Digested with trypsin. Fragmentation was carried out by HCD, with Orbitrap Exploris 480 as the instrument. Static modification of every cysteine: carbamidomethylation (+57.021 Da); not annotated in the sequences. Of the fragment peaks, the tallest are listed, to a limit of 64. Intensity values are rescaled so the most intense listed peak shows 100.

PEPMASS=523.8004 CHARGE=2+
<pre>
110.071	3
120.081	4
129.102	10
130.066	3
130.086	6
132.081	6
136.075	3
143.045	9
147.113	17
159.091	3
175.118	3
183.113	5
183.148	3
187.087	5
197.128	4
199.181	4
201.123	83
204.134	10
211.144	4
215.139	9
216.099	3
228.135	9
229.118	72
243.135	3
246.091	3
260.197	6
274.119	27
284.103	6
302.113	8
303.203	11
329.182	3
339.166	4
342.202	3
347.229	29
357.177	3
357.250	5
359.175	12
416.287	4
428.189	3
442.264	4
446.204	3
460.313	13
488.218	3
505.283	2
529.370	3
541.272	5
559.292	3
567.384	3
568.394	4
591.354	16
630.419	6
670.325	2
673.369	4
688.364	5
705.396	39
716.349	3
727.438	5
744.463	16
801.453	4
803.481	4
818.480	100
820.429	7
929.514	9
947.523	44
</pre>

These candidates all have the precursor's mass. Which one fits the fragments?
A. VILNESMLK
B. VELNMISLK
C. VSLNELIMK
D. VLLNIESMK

(B)
Matched b and y ions: 3 for A, 10 for B, 2 for C and 2 for D.

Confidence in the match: almost certain
Fragment annotation: 129.102 is y1-H2O; 130.086 is y1-NH3; 147.113 is y1; 201.123 is a2; 215.139 is int. EL-CO; 228.135 is int. LN; 229.118 is b2; 243.135 is int. EL; 246.091 is int. NM; 260.197 is y2; 339.166 is int. ELN-H2O; 342.202 is b3; 347.229 is y3; 357.177 is int. ELN; 359.175 is int. LNM; 446.204 is int. NMIS; 460.313 is y4; 488.218 is int. ELNM; 591.354 is y5; 688.364 is y6-NH3; 705.396 is y6; 801.453 is y7-NH3; 818.480 is y7; 929.514 is y8-H2O; 947.523 is y8